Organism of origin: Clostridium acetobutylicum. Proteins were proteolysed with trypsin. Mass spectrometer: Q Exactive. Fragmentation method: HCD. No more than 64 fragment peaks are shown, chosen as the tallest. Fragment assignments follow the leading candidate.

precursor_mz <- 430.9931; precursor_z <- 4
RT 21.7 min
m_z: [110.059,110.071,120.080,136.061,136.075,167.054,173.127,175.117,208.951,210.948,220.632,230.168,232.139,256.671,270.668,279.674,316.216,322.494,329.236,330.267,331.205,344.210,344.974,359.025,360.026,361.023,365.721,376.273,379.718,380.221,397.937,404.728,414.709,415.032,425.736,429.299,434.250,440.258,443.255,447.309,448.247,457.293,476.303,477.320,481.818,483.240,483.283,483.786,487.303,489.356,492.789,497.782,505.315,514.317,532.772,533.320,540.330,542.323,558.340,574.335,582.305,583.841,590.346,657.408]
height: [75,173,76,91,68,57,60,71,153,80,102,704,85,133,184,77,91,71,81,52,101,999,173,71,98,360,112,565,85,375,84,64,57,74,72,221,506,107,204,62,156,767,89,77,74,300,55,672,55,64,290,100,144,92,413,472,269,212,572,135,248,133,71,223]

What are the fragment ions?
376.27 (y1) | 505.32 (y2) | 414.71 (y4^2+) | 483.24 (y5^2+) | 322.49 (y5^3+) | 532.77 (y6^2+) | 582.31 (y7^2+) | 344.21 (b1) | 457.29 (b2) | 558.34 (b3) | 657.41 (b4) | 487.30 (y2-H2O) | 574.34 (y3-H3PO4) | 365.72 (y4-H3PO4^2+) | 434.25 (y5-H3PO4^2+) | 483.79 (y6-H3PO4^2+) | 533.32 (y7-H3PO4^2+) | 583.84 (y8-H3PO4^2+) | 540.33 (b3-H2O) | 316.22 (a1) | 429.30 (a2) | 110.07 (Imm-H) | 230.17 (cleaved tag)

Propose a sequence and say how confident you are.
(+229.16)-NLTVVHRS(+79.97)EK(+229.16) (prob. 99%)

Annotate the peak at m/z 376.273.
The signal at m/z 376.273 is annotated y1: the last residue (K), charge 1+.

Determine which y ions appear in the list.
y1, y2, y4, y5, y6 and y7.